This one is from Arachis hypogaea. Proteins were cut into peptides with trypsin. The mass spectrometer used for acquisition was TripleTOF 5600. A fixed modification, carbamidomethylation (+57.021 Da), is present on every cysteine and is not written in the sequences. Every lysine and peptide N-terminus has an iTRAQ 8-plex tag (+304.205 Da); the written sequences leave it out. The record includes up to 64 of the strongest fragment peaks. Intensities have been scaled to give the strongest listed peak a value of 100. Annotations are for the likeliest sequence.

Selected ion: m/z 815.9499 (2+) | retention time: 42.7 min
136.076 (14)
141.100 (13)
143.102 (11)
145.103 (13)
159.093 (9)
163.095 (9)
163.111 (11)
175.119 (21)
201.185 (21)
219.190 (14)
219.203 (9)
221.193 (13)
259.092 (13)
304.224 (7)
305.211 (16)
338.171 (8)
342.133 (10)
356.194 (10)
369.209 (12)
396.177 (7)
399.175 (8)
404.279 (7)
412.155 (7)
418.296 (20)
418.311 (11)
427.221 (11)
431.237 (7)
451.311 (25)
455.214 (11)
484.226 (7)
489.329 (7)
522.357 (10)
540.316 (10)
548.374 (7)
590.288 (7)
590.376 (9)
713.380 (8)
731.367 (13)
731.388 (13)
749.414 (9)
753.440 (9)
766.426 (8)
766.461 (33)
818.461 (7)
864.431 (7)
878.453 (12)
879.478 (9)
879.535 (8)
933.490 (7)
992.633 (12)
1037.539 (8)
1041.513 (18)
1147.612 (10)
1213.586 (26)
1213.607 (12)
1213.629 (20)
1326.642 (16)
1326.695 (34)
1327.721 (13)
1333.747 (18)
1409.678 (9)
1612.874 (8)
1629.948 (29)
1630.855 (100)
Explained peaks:
  136.076 immonium Y
  175.119 y1
  305.211 tag ion
  418.296 b1
  489.329 b2
  590.376 b3
  713.380 y6-H2O
  731.388 y6
  753.440 b4
  878.453 y7
  1041.513 y8
  1213.607 y10
Interpretation: LATYFPTINMR
Confidence: firm, 99%
Competing matches: n/a
PTMs: only the fixed ones; Mass error: -0.2 ppm; Intensity explained: 18%; Bonds covered: 6 of 10; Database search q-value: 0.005; Source protein: O-fucosyltransferase family protein (Ahy_A09g046750, A0A445BQR6); Protein positions: 196-206; Protein's organism: Arachis hypogaea; Residues the ladder does not order: P6-M10